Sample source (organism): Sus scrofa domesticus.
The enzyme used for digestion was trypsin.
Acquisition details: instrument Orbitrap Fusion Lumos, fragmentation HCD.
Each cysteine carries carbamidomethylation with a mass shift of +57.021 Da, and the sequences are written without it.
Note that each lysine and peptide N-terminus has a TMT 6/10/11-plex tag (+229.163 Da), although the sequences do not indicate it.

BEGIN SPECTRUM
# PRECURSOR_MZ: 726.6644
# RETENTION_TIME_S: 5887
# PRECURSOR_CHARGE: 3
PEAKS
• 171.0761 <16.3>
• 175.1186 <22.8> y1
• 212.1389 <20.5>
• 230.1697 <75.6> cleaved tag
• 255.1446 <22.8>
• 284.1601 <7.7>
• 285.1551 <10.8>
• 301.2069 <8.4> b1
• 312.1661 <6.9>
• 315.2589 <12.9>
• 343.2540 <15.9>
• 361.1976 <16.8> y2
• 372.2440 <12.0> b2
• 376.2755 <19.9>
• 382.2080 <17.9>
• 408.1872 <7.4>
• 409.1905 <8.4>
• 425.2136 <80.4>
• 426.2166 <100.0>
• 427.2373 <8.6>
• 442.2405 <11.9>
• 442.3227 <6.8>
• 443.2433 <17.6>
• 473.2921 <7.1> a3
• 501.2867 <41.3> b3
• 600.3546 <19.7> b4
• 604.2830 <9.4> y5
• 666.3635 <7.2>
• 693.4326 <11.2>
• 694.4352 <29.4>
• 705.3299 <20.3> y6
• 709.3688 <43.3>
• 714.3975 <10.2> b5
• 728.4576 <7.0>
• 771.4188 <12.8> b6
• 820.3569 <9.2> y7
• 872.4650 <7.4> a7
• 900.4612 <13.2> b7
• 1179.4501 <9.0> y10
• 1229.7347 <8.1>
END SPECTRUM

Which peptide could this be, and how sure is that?
#1 AAEVNGEVDDEDTGGEWR (0.99)